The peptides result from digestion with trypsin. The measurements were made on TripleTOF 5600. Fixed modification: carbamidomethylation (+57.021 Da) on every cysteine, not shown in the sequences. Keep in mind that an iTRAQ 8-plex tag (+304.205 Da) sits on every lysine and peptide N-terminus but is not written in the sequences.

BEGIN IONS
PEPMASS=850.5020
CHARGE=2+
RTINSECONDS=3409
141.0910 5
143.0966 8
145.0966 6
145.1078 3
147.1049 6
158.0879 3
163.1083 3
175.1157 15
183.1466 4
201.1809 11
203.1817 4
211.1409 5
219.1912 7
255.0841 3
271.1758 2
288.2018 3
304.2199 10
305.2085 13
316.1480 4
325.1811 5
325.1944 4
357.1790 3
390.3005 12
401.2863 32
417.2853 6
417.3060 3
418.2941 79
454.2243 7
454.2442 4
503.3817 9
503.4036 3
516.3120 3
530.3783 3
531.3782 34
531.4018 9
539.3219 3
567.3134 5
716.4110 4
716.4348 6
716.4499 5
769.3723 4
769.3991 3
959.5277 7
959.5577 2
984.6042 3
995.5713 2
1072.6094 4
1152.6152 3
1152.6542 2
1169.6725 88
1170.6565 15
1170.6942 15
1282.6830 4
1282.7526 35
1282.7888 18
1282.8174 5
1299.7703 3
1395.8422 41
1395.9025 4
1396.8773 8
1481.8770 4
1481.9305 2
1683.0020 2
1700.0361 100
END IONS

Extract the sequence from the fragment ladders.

Precursor m/z 850.5020, charge 2+, neutral mass 1698.989 Da.

y series, reading in from the C-terminus, initial value water plus a proton (19.018):
y1 175.1157: +156.0979 = R
y2 288.2018: +113.0861 = L/I
y3 401.2863: +113.0845 = L/I
y4 516.3120: +115.0257 = D
y6 716.4348: +200.1228 = possibly L/I + S, or T + V
y8 959.5277: +243.0929 = possibly D + Q, or E + N, or G + W
y9 1072.6094: +113.0817 = L/I
y10 1169.6725: +97.0631 = P
y11 1282.7526: +113.0801 = L/I
Spacing between the final y ion and MH+: 417.24 = L/I with the terminal +304.21

b series, read from the N-terminus, starting from a proton (1.007):
b1 418.2941: +417.2868 = L/I with the terminal +304.21
b2 531.3782: +113.0841 = L/I
b 984.6042: +453.2260 = an unresolved gap

From these steps alone: LLPL<gap 243.0929><gap 200.1228>DLLR. Each L may be isoleucine.

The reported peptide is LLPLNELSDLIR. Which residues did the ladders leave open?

NE weighs 243.086, for the gap of 243.0929.
LS weighs 200.116, for the gap of 200.1228.
Total: 1699.019 Da calculated, 1698.989 Da from the precursor.

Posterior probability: 0.99
Identified fragments: 175.1157 y1 | 288.2018 y2 | 401.2863 y3 | 516.3120 y4 | 716.4348 y6 | 959.5277 y8 | 1072.6094 y9 | 1169.6725 y10 | 1282.7526 y11 | 418.2941 b1 | 531.3782 b2 | 984.6042 b6 | 1299.7703 b9 | 271.1758 y2-NH3 | 1152.6152 y10-NH3 | 390.3005 a1 | 503.3817 a2 | 1700.0361 p | 316.1480 internal LSD | 357.1790 internal LNE | 567.3134 internal PLNEL